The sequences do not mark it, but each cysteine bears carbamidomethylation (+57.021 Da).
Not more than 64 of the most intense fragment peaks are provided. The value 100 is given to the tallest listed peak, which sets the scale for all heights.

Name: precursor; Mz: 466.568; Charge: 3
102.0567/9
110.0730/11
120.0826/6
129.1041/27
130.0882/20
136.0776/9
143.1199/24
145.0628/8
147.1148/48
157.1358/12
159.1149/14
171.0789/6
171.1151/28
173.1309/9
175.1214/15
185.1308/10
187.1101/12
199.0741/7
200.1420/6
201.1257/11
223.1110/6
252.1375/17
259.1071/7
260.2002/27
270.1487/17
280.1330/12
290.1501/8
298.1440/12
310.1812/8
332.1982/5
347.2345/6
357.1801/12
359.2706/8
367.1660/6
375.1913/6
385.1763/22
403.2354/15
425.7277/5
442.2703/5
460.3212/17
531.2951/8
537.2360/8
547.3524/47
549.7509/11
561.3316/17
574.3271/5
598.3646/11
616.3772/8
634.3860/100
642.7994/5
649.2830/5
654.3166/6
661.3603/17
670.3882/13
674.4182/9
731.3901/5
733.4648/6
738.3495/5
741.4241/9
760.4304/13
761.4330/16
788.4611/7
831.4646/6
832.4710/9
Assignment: LSVHN(deam)GEEQLDR (0.85)
Molecular formula: C57H92N18O23
Calculated mass: 1396.6583 Da
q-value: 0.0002
Source protein: HPr kinase/phosphorylase (hprK, A0AAW9JVU7)
What each peak is: 175.1214 -> y1, 290.1501 -> y2, 403.2354 -> y3, 531.2951 -> y4, 549.7509 -> y9++, 642.7994 -> y11++, 201.1257 -> b2, 738.3495 -> b7, 173.1309 -> a2, 102.0567 -> Imm-E, 110.0730 -> Imm-H

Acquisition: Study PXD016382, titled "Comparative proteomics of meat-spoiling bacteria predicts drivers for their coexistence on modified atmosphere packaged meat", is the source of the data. Recorded for this sample: material: bacterial cells; medium: meat simulation medium; time: exponential growth phase. The proteins were cleaved with trypsin. Instrument used: Q Exactive HF-X. Fragmentation used: HCD.